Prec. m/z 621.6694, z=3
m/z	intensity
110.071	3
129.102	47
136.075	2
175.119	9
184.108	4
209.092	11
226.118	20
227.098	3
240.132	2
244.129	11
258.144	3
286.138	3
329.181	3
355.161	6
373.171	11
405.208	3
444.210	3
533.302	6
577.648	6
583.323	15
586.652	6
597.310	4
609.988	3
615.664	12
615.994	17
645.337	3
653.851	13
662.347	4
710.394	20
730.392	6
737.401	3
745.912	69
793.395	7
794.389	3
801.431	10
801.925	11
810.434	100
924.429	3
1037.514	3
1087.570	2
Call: DKEALIRLMMEKTER (confidence 0.99)
Molecular formula: C78H139N23O25S2; Monoisotopic mass: 1861.9754 Da; Error: +5.9 ppm; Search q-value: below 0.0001; Protein match: Uncharacterized protein (Amuc_2141, B2UPS1); Protein positions: 49-63; Protein's organism: Akkermansia muciniphila; Measured neutral mass: 1861.986 Da; Order not fixed by the main ion series: T13-E14
Fragment matches:
mz,ion
175.119,y1
226.118,b2-H2O
240.132,int(KE-H2O)
244.129,b2
258.144,int(KE)
329.181,int(KEA)
355.161,b3-H2O
373.171,b3
405.208,y3
444.210,b4
533.302,y4
583.323,y14 3+
597.310,y9 2+
615.664,p-H2O 3+
615.994,p-NH3 3+
645.337,y10-NH3 2+
653.851,y10 2+
662.347,y5
710.394,y11 2+
737.401,y12-NH3 2+
745.912,y12 2+
793.395,y6
801.431,y13-H2O 2+
801.925,y13-NH3 2+
810.434,y13 2+
924.429,y7
1037.514,y8

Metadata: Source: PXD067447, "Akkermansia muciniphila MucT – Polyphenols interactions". Taxonomy: Akkermansia muciniphila ATCC BAA-835. The protease used was trypsin. Instrument: Orbitrap Exploris 480; fragmentation: HCD.